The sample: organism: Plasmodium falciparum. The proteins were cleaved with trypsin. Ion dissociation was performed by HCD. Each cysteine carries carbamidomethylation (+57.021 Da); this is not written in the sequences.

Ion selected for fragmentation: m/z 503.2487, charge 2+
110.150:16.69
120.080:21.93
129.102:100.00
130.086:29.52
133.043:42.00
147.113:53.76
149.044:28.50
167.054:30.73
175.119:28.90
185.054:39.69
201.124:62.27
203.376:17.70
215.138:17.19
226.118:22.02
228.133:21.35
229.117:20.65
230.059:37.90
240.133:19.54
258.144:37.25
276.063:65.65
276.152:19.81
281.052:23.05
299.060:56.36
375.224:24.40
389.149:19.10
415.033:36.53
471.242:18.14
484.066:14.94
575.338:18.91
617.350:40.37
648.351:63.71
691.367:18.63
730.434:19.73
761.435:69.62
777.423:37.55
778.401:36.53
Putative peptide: CDLIEVEK (prob. 0.99)
Modifications: only the fixed ones; Chemical formula: C42H72N10O16S; Precursor error: -2.0 ppm; Backbone bonds with an ion: 4 of 7; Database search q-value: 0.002; Neutral mass: 1004.483 Da
Peak annotations: 129.10 [y(1)-H2O], 130.09 [y(1)-NH3], 133.04 [a(1)], 147.11 [y(1)], 258.14 [y(2)-H2O], 276.06 [b(2)], 375.22 [y(3)], 389.15 [b(3)], 471.24 [int(DLIE)], 617.35 [y(5)], 730.43 [y(6)]